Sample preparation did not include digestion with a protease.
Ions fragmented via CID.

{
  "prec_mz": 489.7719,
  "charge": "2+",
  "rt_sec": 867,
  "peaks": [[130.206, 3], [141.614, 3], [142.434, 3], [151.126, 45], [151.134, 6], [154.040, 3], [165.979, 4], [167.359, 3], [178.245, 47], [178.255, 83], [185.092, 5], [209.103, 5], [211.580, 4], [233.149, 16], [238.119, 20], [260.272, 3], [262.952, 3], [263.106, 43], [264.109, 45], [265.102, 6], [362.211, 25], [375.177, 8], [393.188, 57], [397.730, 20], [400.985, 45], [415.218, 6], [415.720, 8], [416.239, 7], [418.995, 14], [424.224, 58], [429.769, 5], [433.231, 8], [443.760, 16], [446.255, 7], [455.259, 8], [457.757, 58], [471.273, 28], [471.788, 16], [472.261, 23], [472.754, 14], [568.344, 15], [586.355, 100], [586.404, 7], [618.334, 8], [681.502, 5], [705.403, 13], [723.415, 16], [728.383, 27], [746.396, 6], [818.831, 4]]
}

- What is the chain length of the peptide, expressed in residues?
  Number of residues: 9.

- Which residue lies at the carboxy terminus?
  That is leucine or isoleucine (L/I).

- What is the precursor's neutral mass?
  By the relation M = (m/z − 1.00728) × 2, M is 977.529 Da.

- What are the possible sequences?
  {"SPAHPKQTL": 0.99}

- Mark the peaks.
  - 185.09: b2+
- 209.10: int. AH
- 233.15: y2+
- 238.12: b3-H2O+
- 362.21: y6++
- 375.18: b4-H2O+
- 393.19: b4+
- 397.73: y7++
- 415.22: b8-H2O++
- 424.22: b8++
- 446.26: y8++
- 455.26: int. PKQT
- 568.34: y5-H2O+
- 586.36: y5+
- 618.33: b6+
- 705.40: y6-H2O+
- 723.42: y6+
- 728.38: b7-H2O+
- 746.40: b7+

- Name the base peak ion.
  The annotation at m/z 586.355 is y5+, which stands for the last 5 residues (PKQTL), charge 1+.